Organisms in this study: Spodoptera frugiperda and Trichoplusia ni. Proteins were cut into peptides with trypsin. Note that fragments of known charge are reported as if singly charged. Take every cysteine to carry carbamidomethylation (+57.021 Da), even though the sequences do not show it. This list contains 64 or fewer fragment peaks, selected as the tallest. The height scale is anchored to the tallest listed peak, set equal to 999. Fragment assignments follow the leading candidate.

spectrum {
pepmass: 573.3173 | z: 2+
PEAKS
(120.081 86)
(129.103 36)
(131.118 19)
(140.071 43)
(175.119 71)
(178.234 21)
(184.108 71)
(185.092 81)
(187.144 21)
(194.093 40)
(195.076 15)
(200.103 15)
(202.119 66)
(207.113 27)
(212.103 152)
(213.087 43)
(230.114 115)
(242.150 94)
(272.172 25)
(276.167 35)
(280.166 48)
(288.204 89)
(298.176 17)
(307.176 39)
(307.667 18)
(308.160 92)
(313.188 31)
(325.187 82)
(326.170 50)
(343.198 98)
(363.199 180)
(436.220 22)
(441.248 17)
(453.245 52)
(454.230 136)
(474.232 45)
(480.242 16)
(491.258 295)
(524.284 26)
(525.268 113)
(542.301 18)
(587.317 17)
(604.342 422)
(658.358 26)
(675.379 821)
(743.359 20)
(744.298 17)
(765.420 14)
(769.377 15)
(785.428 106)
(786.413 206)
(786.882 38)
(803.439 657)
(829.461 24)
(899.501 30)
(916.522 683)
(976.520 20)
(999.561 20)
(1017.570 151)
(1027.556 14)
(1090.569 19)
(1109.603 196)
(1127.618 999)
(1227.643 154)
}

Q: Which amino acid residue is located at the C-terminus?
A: Arginine, written R.

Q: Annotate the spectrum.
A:
y1: 175.12
y2: 276.17
y3: 363.20
y4: 491.26
y5: 604.34
y6: 675.38
y7: 803.44
y8: 916.52
y9: 1017.57
b2: 230.11
b3: 343.20
y4-17: 474.23
y5-17: 587.32
y6-17: 658.36
y7-18: 785.43
y7-17: 786.41
y8-17: 899.50
y9-18: 999.56
b2-18: 212.10
b2-17: 213.09
b3-18: 325.19
b3-17: 326.17
b4-18: 453.25
b4-17: 454.23
b5-18: 524.28
b5-17: 525.27
b7-18: 765.42
a2: 202.12
internal QA: 200.10
internal LQ: 242.15
internal LQA: 313.19
internal QALQ: 441.25

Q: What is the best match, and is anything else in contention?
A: QTLQALQSTR
Estimated confidence: 99%

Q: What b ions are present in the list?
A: b2 and b3.

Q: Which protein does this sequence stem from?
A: Protein argonaute-2-like (LOC113497680, A0A7E5VYF7, Trichoplusia ni), residues 61 to 70.